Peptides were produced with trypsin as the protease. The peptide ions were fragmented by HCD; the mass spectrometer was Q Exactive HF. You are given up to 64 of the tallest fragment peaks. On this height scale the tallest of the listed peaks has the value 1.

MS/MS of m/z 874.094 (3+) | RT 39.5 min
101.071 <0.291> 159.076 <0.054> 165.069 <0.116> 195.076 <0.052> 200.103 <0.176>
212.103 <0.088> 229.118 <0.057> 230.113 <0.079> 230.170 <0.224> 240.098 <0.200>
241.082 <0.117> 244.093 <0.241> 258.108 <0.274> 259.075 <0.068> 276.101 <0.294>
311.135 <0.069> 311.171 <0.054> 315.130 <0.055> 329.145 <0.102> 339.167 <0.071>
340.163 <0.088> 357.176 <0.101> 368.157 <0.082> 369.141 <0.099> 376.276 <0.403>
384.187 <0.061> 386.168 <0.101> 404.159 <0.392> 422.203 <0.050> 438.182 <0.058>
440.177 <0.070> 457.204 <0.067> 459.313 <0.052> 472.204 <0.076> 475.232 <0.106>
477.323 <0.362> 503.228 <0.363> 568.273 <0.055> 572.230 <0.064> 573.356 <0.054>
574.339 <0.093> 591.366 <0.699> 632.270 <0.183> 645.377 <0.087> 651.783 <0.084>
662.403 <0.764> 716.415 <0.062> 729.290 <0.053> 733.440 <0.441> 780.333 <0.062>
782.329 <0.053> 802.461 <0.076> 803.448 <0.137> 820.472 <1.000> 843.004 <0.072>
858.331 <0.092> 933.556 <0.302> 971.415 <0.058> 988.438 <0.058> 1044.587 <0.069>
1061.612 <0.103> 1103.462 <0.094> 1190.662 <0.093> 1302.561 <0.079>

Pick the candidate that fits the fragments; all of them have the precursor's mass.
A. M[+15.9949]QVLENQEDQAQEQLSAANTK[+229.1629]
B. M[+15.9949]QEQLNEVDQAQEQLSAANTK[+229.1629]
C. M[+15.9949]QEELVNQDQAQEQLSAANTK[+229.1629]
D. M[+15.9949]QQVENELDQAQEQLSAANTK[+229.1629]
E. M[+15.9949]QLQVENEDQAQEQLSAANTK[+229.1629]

D (M[+15.9949]QQVENELDQAQEQLSAANTK[+229.1629]). The number of matched b and y ions is 13 for A, 13 for B, 13 for C, 16 for D and 13 for E.

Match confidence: 99%
Ions assigned: 376.28 y(1), 477.32 y(2), 591.37 y(3), 662.40 y(4), 733.44 y(5), 820.47 y(6), 933.56 y(7), 1061.61 y(8), 1190.66 y(9), 276.10 b(2), 404.16 b(3), 503.23 b(4), 632.27 b(5), 988.44 b(8), 1103.46 b(9), 1302.56 b(11), 459.31 y(2)-H2O, 573.36 y(3)-H2O, 574.34 y(3)-NH3, 645.38 y(4)-NH3, 716.42 y(5)-NH3, 802.46 y(6)-H2O, 803.45 y(6)-NH3, 1044.59 y(8)-NH3, 212.10 b(2)-CH4SO, 259.08 b(2)-NH3, 340.16 b(3)-CH4SO, 568.27 b(5)-CH4SO, 729.29 b(6)-NH3, 858.33 b(7)-NH3, 971.42 b(8)-NH3, 475.23 a(4), 159.08 internal SA, 200.10 internal QA, 229.12 internal VE, 230.11 internal SAA, 240.10 internal QE-H2O, 244.09 internal EN, 258.11 internal QE, 311.14 internal AQE-H2O, 315.13 internal DQA, 329.15 internal AQE, 339.17 internal QVE-H2O, 357.18 internal QVE, 368.16 internal QEQ-H2O, 386.17 internal QEQ, 457.20 internal QAQE, 472.20 internal VENE, 101.07 Imm-Q, 230.17 intact tag